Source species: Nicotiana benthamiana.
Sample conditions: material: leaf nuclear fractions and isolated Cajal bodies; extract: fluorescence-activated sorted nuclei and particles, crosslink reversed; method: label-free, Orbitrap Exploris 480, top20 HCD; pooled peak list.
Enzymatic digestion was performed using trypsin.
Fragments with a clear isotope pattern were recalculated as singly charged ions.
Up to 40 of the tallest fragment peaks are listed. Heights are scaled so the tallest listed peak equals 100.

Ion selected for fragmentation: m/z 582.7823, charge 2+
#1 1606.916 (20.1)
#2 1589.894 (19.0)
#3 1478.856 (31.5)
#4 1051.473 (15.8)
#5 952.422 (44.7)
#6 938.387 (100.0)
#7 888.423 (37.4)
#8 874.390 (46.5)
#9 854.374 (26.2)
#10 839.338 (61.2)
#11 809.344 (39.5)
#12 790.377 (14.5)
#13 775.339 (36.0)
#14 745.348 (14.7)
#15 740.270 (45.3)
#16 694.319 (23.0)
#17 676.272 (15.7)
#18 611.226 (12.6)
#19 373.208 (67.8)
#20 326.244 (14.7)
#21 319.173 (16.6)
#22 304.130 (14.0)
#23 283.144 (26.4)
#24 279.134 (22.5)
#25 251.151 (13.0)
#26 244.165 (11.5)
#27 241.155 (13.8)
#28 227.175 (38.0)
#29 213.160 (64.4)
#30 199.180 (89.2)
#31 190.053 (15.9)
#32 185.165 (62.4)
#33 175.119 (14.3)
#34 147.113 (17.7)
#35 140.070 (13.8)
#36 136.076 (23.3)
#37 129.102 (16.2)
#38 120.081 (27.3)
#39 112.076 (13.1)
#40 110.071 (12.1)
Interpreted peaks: y1+ at 175.119 | y3+ at 319.173 | y6+ at 694.319 | y7+ at 809.344 | y8+ at 938.387 | y9+ at 1051.473 | b2+ at 227.175 | y7-CH4SO+ at 745.348 | y8-CH4SO+ at 874.390 | a2+ at 199.180
Suggested sequence: LLEDIM[Oxidation]DGSR, 0.99
Formula: C47H81N13O19S
Calculated monoisotopic mass: 1163.5492 Da
Precursor error: +0.7 ppm
Matched intensity: 33%
Bonds covered: 6 of 9
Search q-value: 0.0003